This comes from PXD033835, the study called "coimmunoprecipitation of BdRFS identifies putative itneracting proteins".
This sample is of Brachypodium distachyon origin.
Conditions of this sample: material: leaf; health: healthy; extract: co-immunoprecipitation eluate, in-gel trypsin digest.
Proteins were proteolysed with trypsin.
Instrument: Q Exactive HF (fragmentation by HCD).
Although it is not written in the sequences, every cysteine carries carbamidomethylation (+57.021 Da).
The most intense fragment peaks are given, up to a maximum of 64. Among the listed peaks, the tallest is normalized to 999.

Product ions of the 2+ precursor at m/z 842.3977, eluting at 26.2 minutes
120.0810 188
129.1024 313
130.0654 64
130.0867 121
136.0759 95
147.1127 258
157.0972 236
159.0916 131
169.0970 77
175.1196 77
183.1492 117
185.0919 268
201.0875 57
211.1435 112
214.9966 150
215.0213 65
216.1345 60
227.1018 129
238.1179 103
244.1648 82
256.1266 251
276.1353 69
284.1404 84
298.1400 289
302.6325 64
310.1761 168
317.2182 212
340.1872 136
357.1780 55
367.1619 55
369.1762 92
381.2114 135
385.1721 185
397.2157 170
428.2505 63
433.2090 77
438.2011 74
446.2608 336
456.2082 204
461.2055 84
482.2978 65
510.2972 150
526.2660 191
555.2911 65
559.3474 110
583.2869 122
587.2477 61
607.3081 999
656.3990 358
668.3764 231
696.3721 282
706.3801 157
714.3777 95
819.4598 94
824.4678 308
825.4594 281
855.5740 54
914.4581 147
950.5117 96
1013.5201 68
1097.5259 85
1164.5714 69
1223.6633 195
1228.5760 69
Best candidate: SPAEAMM[+15.9949]MLVPEAYK
Match probability: 80%
Alternatives: SPAEAMMM[+15.9949]LVPEAYK (15%)
The peaks do not settle the modification site.
Protein: glutamate synthase (ferredoxin) (LOC100827937, I1GRK9)
Labelled peaks for the leading candidate:
129.1024,y1-H2O
130.0867,y1-NH3
136.0759,Imm-Y
147.1127,y1
157.0972,a2
185.0919,b2
238.1179,b3-H2O
256.1266,b3
298.1400,PAE internal
310.1761,y2
357.1780,a4
367.1619,b4-H2O
369.1762,PAEA internal
381.2114,y3
385.1721,b4
438.2011,b5-H2O
456.2082,b5
461.2055,PEAY internal
587.2477,b6
607.3081,y5
706.3801,y6
819.4598,y7
1097.5259,y9
1164.5714,y10-CH4SO
1228.5760,y10